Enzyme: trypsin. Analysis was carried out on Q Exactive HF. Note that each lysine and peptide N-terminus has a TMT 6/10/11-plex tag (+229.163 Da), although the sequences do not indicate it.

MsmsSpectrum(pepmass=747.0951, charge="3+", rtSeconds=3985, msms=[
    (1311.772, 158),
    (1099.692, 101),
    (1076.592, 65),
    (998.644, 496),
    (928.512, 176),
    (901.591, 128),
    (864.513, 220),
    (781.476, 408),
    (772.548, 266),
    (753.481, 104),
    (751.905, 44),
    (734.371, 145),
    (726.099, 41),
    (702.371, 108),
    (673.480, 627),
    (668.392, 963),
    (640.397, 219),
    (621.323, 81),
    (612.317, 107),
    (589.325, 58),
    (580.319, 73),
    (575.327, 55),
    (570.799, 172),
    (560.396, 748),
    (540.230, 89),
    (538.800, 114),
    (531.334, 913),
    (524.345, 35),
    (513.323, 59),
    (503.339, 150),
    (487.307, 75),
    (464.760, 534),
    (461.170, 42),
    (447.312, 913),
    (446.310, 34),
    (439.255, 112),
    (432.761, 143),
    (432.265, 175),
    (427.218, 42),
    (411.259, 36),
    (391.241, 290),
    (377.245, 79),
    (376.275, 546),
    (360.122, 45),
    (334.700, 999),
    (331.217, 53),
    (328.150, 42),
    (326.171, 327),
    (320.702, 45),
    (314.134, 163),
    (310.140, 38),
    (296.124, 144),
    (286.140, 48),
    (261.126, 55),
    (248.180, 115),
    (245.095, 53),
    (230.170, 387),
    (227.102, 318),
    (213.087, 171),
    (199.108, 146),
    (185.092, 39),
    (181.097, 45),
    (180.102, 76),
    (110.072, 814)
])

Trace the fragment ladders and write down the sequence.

For precursor m/z 747.0951 and charge 3+: neutral mass 2238.263 Da.

Beginning at water plus a proton (19.018), read the y ions from the C-terminus:
y1 376.275: +357.257 = K(+229.16)
y2 447.312: +71.037 = A
y3 560.396: +113.084 = L/I
y4 673.480: +113.084 = L/I
y5 772.548: +99.068 = V
y6 901.591: +129.043 = E
y7 998.644: +97.053 = P
y8 1099.692: +101.048 = T
y10 1311.772: +212.080 = maybe D + P; order not shown
From the last y ion to the intact peptide (MH+): 927.50 = a gap, left open

Reading from the N-terminal end, the b series starts at a proton (1.007):
b1 331.217: +330.210 = T with the terminal +229.16
b2 432.265: +101.048 = T
b3 531.334: +99.069 = V
b4 668.392: +137.058 = H
b5 781.476: +113.084 = L/I
b6 928.512: +147.036 = M(+15.99)

That gives TTVHLM[Oxidation][212.080]TPEVLLAK; these steps do not settle the rest. I and L are not distinguished.

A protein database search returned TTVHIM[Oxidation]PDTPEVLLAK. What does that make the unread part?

PD weighs 212.080, for the gap of 212.080.
Total: 2238.270 Da calculated, 2238.263 Da from the precursor.

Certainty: 99%
Assignments: 376.275 y1 +K, 447.312 y2 +A, 560.396 y3 +L, 673.480 y4 +L, 772.548 y5 +V, 901.591 y6 +E, 998.644 y7 +P, 1099.692 y8 +T, 1311.772 y10 +PD, 331.217 b1 +T, 432.265 b2 +T, 531.334 b3 +V, 668.392 b4 +H, 334.700 b4 2+, 781.476 b5 +I, 391.241 b5 2+, 928.512 b6 +M[Oxidation], 464.760 b6 2+, 570.799 b8 2+ +PD, 621.323 b9 2+ +T, 734.371 b11 2+ +PE, 513.323 b3-H2O, 864.513 b6-CH4SO, 1076.592 b8-CH4SO, 612.317 b9-H2O 2+, 503.339 a3, 640.397 a4, 753.481 a5, 181.097 int. TP-H2O, 185.092 int. PD-CO, 199.108 int. TP, 213.087 int. PD, 227.102 int. PE, 245.095 int. M[Oxidation]P, 261.126 int. IM[Oxidation], 296.124 int. PDT-H2O, 310.140 int. TPE-H2O, 314.134 int. PDT, 326.171 int. PEV, 328.150 int. TPE, 360.122 int. M[Oxidation]PD, 427.218 int. TPEV, 439.255 int. PEVL, 461.170 int. M[Oxidation]PDT, 540.230 int. PDTPE, 110.072 immonium H, 230.170 whole tag